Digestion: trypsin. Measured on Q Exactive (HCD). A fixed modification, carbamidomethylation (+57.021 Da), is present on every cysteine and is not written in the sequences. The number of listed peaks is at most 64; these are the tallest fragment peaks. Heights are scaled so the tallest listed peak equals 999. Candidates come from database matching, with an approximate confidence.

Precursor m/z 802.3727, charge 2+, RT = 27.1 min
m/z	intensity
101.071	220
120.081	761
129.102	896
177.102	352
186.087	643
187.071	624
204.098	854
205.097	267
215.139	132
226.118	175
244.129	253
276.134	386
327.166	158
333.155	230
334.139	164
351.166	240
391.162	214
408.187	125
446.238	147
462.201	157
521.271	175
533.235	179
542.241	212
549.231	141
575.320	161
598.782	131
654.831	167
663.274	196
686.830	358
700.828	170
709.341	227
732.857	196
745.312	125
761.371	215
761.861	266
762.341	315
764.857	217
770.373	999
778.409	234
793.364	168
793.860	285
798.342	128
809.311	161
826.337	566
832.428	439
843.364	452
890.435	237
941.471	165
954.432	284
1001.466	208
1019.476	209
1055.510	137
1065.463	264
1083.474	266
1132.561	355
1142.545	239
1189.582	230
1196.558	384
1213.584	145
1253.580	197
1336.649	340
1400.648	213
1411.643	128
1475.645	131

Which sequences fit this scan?
1. KDM[+15.9949]ASNYKELGFQG (confidence 0.99)

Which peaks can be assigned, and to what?
imm. Q (101.071) | imm. F (120.081) | int. GF-CO (177.102) | y2-H2O (186.087) | y2-NH3 (187.071) | y2 (204.098) | int. GF (205.097) | b2-H2O (226.118) | b2 (244.129) | int. FQ (276.134) | b3-CH4SO (327.166) | y3-H2O (333.155) | y3-NH3 (334.139) | y3 (351.166) | b3 (391.162) | y4 (408.187) | int. LGFQ (446.238) | b4 (462.201) | y5 (521.271) | b9-H2O++ (533.235) | b9++ (542.241) | b5 (549.231) | b10++ (598.782) | b6 (663.274) | b12++ (700.828) | b7-CH4SO (762.341) | b13++ (764.857) | precursor-CH4SO++ (770.373) | y7 (778.409) | precursor-H2O++ (793.364) | precursor-NH3++ (793.860) | a7 (798.342) | b7-NH3 (809.311) | b7 (826.337) | b8-CH4SO (890.435) | y8 (941.471) | b8 (954.432) | b9-CH4SO (1019.476) | y9 (1055.510) | b9-H2O (1065.463) | b9 (1083.474) | b10-CH4SO (1132.561) | y10 (1142.545) | b11-CH4SO (1189.582) | b10 (1196.558) | y11 (1213.584) | b11 (1253.580) | b12-CH4SO (1336.649) | b12 (1400.648) | y13-CH4SO (1411.643) | y13 (1475.645)

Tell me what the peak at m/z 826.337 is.
m/z 826.337: b7, the first 7 residues (KDMASNY), charge 1+.

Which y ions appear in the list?
y2, y3, y4, y5, y7, y8, y9, y10, y11 and y13.